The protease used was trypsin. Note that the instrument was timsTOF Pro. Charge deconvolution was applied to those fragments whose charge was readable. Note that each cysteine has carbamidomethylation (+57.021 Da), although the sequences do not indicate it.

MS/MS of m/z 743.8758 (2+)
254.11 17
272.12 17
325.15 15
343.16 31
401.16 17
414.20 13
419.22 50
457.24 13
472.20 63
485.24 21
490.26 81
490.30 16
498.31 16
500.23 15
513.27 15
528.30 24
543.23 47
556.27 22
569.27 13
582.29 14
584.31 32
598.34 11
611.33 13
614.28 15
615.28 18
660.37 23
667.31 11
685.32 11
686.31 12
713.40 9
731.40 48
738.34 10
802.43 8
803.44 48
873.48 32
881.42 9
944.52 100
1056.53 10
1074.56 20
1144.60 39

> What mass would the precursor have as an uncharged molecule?
A neutral mass of 1485.737 Da follows from (m/z − 1.00728) × 2.

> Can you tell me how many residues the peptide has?
Residues: 18.

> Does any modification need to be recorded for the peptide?
No.

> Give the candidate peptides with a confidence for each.
  AAEAAEAAAAAVAAGSGK, 0.99

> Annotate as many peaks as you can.
419.22: y5
490.26: y6
660.37: y8
731.40: y9
802.43: y10
873.48: y11
944.52: y12
1144.60: y14
343.16: b4
414.20: b5
543.23: b6
614.28: b7
685.32: b8
713.40: y9-18
1056.53: y13-17
254.11: b3-18
325.15: b4-18
667.31: b8-18
738.34: b9-18
401.16: int. EAAE

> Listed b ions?
b4, b5, b6, b7 and b8.

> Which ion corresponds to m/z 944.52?
The identity of the m/z 944.52 peak is y12: the last 12 residues (AAAAAVAAGSGK), charge 1+.